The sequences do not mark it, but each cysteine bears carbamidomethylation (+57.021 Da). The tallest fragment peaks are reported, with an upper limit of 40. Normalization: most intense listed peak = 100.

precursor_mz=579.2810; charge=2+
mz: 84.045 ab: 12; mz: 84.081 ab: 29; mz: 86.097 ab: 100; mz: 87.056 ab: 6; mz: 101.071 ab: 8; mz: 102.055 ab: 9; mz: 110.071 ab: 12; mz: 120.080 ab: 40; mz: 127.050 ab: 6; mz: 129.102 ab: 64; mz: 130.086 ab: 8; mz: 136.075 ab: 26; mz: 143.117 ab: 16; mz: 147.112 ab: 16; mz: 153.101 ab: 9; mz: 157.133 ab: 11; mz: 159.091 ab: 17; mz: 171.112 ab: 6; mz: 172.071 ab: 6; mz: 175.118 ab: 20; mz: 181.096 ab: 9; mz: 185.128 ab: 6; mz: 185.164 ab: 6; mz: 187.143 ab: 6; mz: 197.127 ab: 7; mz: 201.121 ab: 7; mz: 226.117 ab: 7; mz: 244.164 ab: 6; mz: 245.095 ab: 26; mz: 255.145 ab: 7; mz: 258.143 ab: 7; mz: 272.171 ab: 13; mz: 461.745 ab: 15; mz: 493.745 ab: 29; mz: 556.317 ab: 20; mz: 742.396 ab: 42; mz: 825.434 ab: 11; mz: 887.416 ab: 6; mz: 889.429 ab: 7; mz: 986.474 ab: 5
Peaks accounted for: 175.118 y(1)+ +R, 272.171 y(2)+ +P, 556.317 y(5)+ +GNL, 742.396 y(6)+ +W, 889.429 y(7)+ +M[+15.9949], 986.474 y(8)+ +P, 493.745 y(8)++, 172.071 b(2)+ +GN, 255.145 y(2)-NH3+, 825.434 y(7)-CH4SO+, 461.745 y(8)-CH4SO++, 245.095 int(PM[+15.9949]), 86.097 immonium L/I, 87.056 immonium N, 159.091 immonium W
Best candidate: GNPM[+15.9949]WGNLPR
P(correct): 0.99
Chemical formula: C50H76N16O14S | Bonds covered: 6 of 9 | Protein match: Ferredoxin--nitrite reductase, chloroplastic (PTTT1_LOCUS13892, A0A8J9SIH4) | Location: 131-140 | Stretches of unproven order: G1-N2, G6-L8

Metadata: Species of origin: Phaeodactylum tricornutum. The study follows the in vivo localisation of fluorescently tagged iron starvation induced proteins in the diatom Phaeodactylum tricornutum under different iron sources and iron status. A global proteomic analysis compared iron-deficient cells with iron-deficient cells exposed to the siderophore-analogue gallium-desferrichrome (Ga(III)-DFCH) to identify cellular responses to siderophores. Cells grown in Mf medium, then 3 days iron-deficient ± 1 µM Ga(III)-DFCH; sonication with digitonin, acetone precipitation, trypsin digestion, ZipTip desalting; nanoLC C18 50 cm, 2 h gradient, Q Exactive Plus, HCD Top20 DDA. Experimental condition: material: cells. Proteolysis was carried out with trypsin. The instrument used was Q Exactive Plus.